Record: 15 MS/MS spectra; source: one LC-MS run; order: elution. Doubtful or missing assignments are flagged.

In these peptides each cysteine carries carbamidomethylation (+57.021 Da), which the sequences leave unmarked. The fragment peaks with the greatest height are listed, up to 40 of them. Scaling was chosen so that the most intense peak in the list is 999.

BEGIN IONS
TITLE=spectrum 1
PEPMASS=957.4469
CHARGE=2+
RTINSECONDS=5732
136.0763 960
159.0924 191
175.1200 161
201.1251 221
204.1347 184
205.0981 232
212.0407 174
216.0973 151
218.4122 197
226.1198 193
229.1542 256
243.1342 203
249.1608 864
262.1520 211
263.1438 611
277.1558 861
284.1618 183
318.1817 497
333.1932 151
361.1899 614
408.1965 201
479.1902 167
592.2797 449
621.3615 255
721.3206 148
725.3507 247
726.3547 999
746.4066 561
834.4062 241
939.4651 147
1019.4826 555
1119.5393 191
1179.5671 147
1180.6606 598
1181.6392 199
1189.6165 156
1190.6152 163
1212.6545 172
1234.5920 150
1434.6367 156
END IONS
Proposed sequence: YIMASNDVGQLELCDGK with an M+1 precursor (0.95)
Fragment annotation: y(2) (204.13), y(4) (479.19), y(5) (592.28), y(6) (721.32), y(7) (834.41), y(9) (1019.48), b(2) (277.16), b(3) (408.20), a(2) (249.16), immonium Y (136.08)

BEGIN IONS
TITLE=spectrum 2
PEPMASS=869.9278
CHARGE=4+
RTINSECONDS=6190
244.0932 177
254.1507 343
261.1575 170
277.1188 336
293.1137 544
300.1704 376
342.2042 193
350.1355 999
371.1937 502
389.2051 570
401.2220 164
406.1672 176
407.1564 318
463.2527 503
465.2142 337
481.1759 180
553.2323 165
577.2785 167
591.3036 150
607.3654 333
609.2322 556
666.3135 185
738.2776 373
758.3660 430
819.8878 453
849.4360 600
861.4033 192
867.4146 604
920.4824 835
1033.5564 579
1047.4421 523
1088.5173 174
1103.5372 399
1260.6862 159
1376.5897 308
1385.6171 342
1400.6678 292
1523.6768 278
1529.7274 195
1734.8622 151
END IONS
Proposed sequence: LVESGADVNVKDTNGIEPLFDTICEGHVSCAK with an M+2 precursor (0.50); or LVESGADVNVKDTN[Deamidated]GIEPLFDTICEGHVSCAK with an M+1 precursor (0.05)
The extra dalton could be deamidation or an isotope peak.
Fragment annotation for the first candidate: y(4) (465.21), y(7) (758.37), y(9) (1047.44), y(12) (1376.59), y(13) (1523.68), y(15)(2+) (867.41), b(3) (342.20)

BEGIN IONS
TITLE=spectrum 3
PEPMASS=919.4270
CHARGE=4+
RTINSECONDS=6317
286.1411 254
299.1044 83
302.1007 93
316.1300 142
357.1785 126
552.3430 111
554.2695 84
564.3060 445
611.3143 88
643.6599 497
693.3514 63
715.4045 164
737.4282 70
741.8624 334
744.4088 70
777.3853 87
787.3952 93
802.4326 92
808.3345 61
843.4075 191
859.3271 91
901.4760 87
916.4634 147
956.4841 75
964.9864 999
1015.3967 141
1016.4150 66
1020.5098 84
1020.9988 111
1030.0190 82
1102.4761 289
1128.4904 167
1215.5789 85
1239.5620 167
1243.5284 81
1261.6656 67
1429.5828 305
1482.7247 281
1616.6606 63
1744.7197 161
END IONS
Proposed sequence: KPEDWDDEIDGEWEPPMIDNPEYKGEWKPK with an M+2 precursor (0.90)
Fragment annotation: y(6) (744.41), y(10) (1261.67), y(15)(2+) (916.46), y(15)(3+) (611.31), y(16)(2+) (964.99), y(16)(3+) (643.66), y(20)(2+) (1215.58), b(8) (1015.40), b(9) (1128.49), b(10) (1243.53), b(12) (1429.58), b(13)(2+) (808.33), b(14) (1744.72), y(17)-H2O(2+) (1020.51), y(17)-NH3(2+) (1021.00), internal IDG (286.14), internal DGE (302.10), internal EW (316.13), internal PPMID (554.27)

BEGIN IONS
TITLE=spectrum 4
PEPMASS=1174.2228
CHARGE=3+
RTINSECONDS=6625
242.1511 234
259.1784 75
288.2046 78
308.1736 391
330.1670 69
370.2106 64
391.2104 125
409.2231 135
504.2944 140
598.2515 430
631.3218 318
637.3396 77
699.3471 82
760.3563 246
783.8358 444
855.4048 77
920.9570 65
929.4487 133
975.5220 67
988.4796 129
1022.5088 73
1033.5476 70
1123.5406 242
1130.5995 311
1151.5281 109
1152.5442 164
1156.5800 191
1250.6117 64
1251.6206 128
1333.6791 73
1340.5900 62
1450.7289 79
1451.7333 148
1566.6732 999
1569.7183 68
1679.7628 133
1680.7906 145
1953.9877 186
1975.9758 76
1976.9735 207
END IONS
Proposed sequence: GHLTIDQGAETPIYCALLPEGCGHSGEFFSQK with an M+1 precursor (0.90)
Fragment annotation: y(8) (929.45), y(12) (1340.59), y(14) (1566.67), y(14)(2+) (783.84), y(15) (1679.76), b(3) (308.17), b(4) (409.22), b(6) (637.34), b(10) (1022.51), b(11) (1123.54), b(13) (1333.68), b(17)(2+) (920.96), b(18) (1953.99), b(4)-H2O (391.21), b(5)-H2O (504.29), b(16)-H2O(2+) (855.40), internal TID (330.17)

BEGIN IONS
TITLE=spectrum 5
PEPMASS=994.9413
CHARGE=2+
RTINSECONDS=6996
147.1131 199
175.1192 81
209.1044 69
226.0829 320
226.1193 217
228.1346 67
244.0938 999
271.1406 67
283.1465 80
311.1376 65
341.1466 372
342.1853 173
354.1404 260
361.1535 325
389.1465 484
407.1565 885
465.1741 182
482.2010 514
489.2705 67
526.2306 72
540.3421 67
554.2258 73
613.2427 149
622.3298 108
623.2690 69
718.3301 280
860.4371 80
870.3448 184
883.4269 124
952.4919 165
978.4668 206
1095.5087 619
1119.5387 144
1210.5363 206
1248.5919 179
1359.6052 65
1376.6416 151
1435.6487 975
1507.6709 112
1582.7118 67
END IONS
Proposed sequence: ENYFPQDPDFITDEMK (0.99)
Fragment annotation: y(1) (147.11), y(5) (623.27), y(7) (883.43), y(9) (1095.51), y(10) (1210.54), y(12) (1435.65), y(12)(2+) (718.33), y(13) (1582.71), b(2) (244.09), b(3) (407.16), b(4) (554.23), b(2)-H2O (226.08), b(3)-H2O (389.15), a(4) (526.23), internal PQ (226.12), internal YF-CO (283.15), internal YF (311.14), internal PQD (341.15)

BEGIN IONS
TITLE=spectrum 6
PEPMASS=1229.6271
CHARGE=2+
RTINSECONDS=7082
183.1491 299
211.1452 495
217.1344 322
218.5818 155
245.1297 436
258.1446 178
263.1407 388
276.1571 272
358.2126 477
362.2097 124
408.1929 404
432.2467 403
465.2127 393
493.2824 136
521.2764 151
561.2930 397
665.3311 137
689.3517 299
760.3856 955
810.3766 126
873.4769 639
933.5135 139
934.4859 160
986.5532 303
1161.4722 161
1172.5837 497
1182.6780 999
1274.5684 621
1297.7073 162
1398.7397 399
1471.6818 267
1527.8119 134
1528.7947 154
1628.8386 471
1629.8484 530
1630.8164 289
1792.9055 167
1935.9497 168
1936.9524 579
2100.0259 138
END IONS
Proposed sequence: IPFYGSYTETDPVIIAQEGVEK with an M+2 precursor (0.99)
Fragment annotation: y(2) (276.16), y(4) (432.25), y(5) (561.29), y(6) (689.35), y(7) (760.39), y(8) (873.48), y(9) (986.55), y(11) (1182.68), y(12) (1297.71), y(13) (1398.74), y(14) (1527.81), y(15) (1628.84), y(18) (1935.95), b(2) (211.15), b(3) (358.21), b(4) (521.28), b(6) (665.33), b(11) (1274.57), y(2)-H2O (258.14), b(7)-H2O (810.38), a(2) (183.15), a(4) (493.28), internal PF-CO (217.13), internal PF (245.13), internal PFY (408.19), internal PFYG (465.21), y(15) M+1 (1629.85), y(18) M+1 (1936.95)

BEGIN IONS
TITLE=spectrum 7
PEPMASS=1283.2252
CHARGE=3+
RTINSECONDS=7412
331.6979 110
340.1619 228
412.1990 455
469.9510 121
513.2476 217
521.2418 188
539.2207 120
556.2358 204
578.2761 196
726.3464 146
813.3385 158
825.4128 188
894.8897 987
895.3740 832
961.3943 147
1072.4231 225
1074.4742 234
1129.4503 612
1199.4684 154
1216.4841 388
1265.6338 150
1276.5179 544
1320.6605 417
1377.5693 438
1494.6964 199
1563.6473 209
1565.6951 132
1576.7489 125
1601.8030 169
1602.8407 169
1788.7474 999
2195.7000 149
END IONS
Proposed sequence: LEDDGSETNLCPQNSEIGVPQWTFGGSDYECDVK with an M+1 precursor (0.65); or LEDDGSETNLCPQN[Deamidated]SEIGVPQWTFGGSDYECDVK (0.15)
The extra dalton could be deamidation or an isotope peak.
Fragment annotation for the first candidate: y(4) (521.24), y(6) (813.34), y(9) (1072.42), y(10) (1129.45), y(11) (1276.52), y(12) (1377.57), y(13) (1563.65), y(15) (1788.75), y(15)(2+) (894.89), b(10) (1074.47), b(11)-H2O (1216.48), internal PQN (340.16), internal PQW (412.20), internal PQWT (513.25), internal PQNSE (556.24)

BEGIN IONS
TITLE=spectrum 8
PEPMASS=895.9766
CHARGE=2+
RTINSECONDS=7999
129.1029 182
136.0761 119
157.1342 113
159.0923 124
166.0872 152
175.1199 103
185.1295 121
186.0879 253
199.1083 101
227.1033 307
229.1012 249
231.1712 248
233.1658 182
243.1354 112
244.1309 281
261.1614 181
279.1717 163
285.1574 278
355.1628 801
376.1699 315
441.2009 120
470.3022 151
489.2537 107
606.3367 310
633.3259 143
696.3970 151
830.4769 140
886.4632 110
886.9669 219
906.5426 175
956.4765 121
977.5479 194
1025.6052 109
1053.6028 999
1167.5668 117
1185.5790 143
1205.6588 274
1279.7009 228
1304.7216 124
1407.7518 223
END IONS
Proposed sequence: QEDLVDLFGELDKIR with an M+1 precursor (0.80)
Fragment annotation: y(1) (175.12), y(7) (830.48), y(8) (977.55), y(10) (1205.66), y(11) (1304.72), prec-H2O(2+) (886.46), prec-NH3(2+) (886.97)

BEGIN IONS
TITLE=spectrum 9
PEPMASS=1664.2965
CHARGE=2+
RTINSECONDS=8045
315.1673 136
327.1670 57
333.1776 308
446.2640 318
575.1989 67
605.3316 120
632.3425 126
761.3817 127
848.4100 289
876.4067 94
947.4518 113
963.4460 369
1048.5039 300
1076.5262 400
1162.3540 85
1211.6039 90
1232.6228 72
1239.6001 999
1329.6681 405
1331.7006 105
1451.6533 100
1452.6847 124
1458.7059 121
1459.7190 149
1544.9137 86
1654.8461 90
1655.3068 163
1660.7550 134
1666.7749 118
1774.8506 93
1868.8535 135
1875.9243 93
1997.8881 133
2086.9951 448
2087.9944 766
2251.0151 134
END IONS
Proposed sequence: KSELFQDDLYPDTLSDEPALTADEWLEGK with an M+2 precursor (0.99)
Fragment annotation: y(3) (333.18), y(4) (446.26), y(5) (632.34), y(6) (761.38), y(7) (876.41), y(8) (947.45), y(9) (1048.50), y(11) (1232.62), y(12) (1329.67), y(13) (1458.71), y(15) (1660.76), y(19) (2087.00), b(5) (605.33), b(7) (848.41), b(8) (963.45), b(9) (1076.53), b(10) (1239.60), b(12) (1451.65), y(3)-H2O (315.17), b(3)-H2O (327.17), a(10) (1211.60), y(13) M+1 (1459.72), y(19) M+1 (2087.99)

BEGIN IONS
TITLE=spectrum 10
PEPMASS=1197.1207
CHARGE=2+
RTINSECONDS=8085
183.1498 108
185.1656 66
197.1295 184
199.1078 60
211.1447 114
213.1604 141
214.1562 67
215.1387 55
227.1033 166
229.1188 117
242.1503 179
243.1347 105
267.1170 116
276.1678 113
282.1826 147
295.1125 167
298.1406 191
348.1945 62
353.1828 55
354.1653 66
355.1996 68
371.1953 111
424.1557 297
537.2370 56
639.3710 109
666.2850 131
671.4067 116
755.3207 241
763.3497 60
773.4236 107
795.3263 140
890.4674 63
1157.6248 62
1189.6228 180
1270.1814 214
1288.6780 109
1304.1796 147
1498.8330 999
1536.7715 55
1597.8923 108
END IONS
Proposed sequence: MYEIEEVPLVWIELKDETR with an M+1 precursor (0.99)
Fragment annotation: y(2) (276.17), y(7) (890.47), y(9) (1189.62), y(10) (1288.68), y(12) (1498.83), y(13) (1597.89), b(2) (295.11), b(3) (424.16), b(4) (537.24), b(5) (666.29), b(6) (795.33), a(2) (267.12), internal PL-CO (183.15), internal LV-CO (185.17), internal VP (197.13), internal PL (211.14), internal LV (213.16), internal EI-CO (215.14), internal EV (229.12), internal EI (243.13)

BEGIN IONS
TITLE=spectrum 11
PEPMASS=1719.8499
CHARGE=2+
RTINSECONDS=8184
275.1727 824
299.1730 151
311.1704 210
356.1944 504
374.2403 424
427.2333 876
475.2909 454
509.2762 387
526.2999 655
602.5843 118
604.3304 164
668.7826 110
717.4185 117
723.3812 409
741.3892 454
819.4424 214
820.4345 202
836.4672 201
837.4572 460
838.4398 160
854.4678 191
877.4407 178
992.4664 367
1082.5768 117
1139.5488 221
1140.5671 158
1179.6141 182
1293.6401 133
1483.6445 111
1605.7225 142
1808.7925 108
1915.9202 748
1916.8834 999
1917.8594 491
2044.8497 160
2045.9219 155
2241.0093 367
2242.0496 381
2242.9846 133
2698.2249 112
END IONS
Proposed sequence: NIQAVNTILDNPVEPVN[Deamidated]DSTYFDCLETVAGK with an M+1 precursor (0.80); or NIQAVNTILDNPVEPVNDSTYFDCLETVAGK with an M+2 precursor (0.05)
The extra dalton could be deamidation or an isotope peak.
Fragment annotation for the first candidate: y(3) (275.17), y(4) (374.24), y(5) (475.29), y(6) (604.33), y(7) (717.42), y(8) (877.44), y(9) (992.47), y(10) (1139.55), y(14) (1605.72), y(17) (1916.88), y(18) (2045.92), y(20) (2242.05), b(3) (356.19), b(4) (427.23), b(5) (526.30), b(7) (741.39), b(8) (854.47), b(10) (1082.58), b(5)-NH3 (509.28), b(7)-H2O (723.38), b(8)-H2O (836.47), b(8)-NH3 (837.46), b(11)-NH3 (1179.61), internal QAV (299.17), internal NPV (311.17)

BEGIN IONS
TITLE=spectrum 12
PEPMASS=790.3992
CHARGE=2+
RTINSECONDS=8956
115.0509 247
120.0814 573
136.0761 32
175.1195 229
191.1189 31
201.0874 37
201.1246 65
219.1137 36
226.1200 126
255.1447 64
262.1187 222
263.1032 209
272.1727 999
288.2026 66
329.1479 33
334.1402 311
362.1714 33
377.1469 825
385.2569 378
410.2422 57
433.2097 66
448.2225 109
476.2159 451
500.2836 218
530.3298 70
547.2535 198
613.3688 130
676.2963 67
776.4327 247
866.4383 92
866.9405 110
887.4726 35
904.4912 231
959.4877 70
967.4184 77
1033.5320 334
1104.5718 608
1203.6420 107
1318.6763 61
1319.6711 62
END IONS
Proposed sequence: [Carbamyl]-AFDVAEQYLDIPR (0.90)
Fragment annotation: y(1) (175.12), y(2) (272.17), y(3) (385.26), y(4) (500.28), y(5) (613.37), y(6) (776.43), y(7) (904.49), y(8) (1033.53), y(9) (1104.57), y(10) (1203.64), y(11) (1318.68), b(1) (115.05), b(2) (262.12), b(3) (377.15), b(4) (476.22), b(5) (547.25), b(6) (676.30), b(8) (967.42), y(2)-NH3 (255.14), y(7)-NH3 (887.47), a(4) (448.22), internal AE (201.09), internal FD (263.10), internal AEQ (329.15), internal FDV (362.17), internal FDVA (433.21), immonium F (120.08), immonium Y (136.08), y(11) M+1 (1319.67)

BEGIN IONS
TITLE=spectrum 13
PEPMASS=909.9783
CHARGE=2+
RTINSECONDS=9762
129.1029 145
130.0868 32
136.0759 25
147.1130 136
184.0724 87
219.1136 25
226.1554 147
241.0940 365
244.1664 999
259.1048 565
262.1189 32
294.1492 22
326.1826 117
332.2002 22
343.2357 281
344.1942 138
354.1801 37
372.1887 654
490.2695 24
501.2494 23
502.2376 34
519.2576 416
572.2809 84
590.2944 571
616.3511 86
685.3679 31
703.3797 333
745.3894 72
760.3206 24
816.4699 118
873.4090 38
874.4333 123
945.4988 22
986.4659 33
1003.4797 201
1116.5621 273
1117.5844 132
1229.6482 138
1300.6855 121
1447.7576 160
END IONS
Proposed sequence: [Carbamyl]-GTGIFAILEEECIVPK (0.90)
Fragment annotation: y(1) (147.11), y(2) (244.17), y(3) (343.24), y(5) (616.35), y(6) (745.39), y(7) (874.43), y(8) (1003.48), y(8)(2+) (502.24), y(9) (1116.56), y(10) (1229.65), y(11) (1300.69), y(12) (1447.76), b(3) (259.10), b(4) (372.19), b(5) (519.26), b(6) (590.29), b(7) (703.38), b(8) (816.47), b(9) (945.50), y(1)-H2O (129.10), y(1)-NH3 (130.09), y(2)-H2O (226.16), b(2)-H2O (184.07), b(3)-H2O (241.09), b(4)-H2O (354.18), b(5)-H2O (501.25), b(6)-H2O (572.28), b(7)-H2O (685.37), a(4) (344.19), internal FA (219.11), internal IFA (332.20)

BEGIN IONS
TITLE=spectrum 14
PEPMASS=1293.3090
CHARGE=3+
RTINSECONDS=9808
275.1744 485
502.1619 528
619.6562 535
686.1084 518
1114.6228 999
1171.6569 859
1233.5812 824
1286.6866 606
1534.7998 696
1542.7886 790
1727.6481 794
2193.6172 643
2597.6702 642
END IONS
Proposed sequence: GSPPIIDGDFYAPVLPDECIWTFDGPGVLQMTLQK with an M+1 precursor (0.60)
Fragment annotation: y(2) (275.17), y(10) (1114.62), y(11) (1171.66), y(12) (1286.69), y(14) (1534.80), b(12) (1233.58), b(15) (1542.79), internal PDEC (502.16)

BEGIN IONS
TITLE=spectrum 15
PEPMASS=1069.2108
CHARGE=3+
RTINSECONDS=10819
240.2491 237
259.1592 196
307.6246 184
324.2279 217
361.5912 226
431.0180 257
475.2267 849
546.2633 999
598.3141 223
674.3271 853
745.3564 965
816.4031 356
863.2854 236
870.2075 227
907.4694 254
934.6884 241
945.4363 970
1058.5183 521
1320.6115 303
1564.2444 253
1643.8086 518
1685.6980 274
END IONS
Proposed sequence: AVVDNVADSFLETSLPLLMMIEAAQAGNER with an M+1 precursor (0.90)
Fragment annotation: y(4) (475.23), y(5) (546.26), y(6) (674.33), y(7) (745.36), y(8) (816.40), y(9) (945.44), y(10) (1058.52), y(12) (1320.61), y(15) (1643.81), b(6) (598.31), internal LPL (324.23)

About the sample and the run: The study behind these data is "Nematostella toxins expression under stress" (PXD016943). Organism(s): Nematostella vectensis. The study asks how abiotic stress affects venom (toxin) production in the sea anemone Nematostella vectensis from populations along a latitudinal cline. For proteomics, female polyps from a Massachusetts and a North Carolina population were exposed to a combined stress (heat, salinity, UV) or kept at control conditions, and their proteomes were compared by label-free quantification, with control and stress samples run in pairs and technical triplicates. Sample conditions: material: whole polyps (3 females pooled); strain: North Carolina population; treatment: control (20 °C, normal conditions). The proteins had been digested by trypsin. Instrument: Q Exactive; fragmentation: HCD.